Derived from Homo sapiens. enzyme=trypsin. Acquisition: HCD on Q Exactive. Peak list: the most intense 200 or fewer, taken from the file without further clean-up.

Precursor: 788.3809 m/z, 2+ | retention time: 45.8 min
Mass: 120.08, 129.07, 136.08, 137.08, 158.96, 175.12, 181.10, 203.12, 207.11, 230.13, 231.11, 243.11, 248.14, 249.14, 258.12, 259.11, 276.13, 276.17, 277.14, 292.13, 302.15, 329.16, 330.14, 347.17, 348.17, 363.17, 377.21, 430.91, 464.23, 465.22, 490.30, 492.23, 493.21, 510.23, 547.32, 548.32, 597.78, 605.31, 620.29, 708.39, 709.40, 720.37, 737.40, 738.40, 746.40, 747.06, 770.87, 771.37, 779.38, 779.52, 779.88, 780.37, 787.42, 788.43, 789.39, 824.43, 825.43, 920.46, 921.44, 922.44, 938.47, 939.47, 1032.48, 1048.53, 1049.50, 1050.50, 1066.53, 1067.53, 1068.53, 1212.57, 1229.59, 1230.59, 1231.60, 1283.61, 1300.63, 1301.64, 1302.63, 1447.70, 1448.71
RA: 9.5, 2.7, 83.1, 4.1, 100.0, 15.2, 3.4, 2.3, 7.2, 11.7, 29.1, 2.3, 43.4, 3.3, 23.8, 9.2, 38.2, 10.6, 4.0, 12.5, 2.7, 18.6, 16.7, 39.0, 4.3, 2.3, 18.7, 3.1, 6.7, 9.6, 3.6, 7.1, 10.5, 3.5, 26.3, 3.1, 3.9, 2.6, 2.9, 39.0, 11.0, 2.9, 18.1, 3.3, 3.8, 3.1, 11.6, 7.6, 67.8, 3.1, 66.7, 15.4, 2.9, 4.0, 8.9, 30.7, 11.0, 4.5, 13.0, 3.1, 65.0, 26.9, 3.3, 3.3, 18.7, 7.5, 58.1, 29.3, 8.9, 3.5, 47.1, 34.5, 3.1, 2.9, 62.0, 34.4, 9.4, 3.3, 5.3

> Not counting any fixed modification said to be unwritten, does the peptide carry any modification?
Yes, oxidation to kynurenine on W8.

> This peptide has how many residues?
Length: 13 residues.

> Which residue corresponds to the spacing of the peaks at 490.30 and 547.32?
Gap of 57.02 observed, consistent with residue mass 57.02 for glycine (G).

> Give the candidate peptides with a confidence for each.
QFAYQNSW(+3.99)GLTTR (90%)

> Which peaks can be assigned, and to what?
120.08 imm(F); 136.08 imm(Y); 137.08 imm(Y) iso1; 175.12 y(1); 243.11 int(QN); 248.14 a(2); 249.14 a(2) iso1; 258.12 b(2)-H2O; 259.11 b(2)-NH3; 276.13 b(2); 276.17 y(2); 277.14 b(2) iso1; 292.13 int(YQ); 329.16 b(3)-H2O; 330.14 b(3)-NH3; 347.17 b(3); 348.17 b(3) iso1; 363.17 int(AYQ); 377.21 y(3); 490.30 y(4); 492.23 b(4)-H2O; 493.21 b(4)-NH3; 510.23 b(4); 547.32 y(5); 548.32 y(5) iso1; 620.29 b(5)-H2O; 720.37 y(6)-NH3; 737.40 y(6); 738.40 y(6) iso1; 779.38 p-H2O^2; 779.88 p-H2O^2 iso1; 780.37 p-H2O^2 iso2; 824.43 y(7); 825.43 y(7) iso1; 920.46 y(8)-H2O; 921.44 y(8)-NH3; 922.44 y(8)-NH3 iso1; 938.47 y(8); 939.47 y(8) iso1; 1049.50 y(9)-NH3; 1050.50 y(9)-NH3 iso1; 1066.53 y(9); 1067.53 y(9) iso1; 1068.53 y(9) iso2; 1212.57 y(10)-NH3; 1229.59 y(10); 1230.59 y(10) iso1; 1231.60 y(10) iso2; 1283.61 y(11)-NH3; 1300.63 y(11); 1301.64 y(11) iso1; 1302.63 y(11) iso2; 1447.70 y(12); 1448.71 y(12) iso1

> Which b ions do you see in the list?
b2, b3 and b4.

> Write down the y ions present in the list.
y1, y2, y3, y4, y5, y6, y7, y8, y9, y10, y11 and y12.

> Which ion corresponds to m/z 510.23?
m/z 510.23 = b(4); the first 4 residues (QFAY), charge 1+.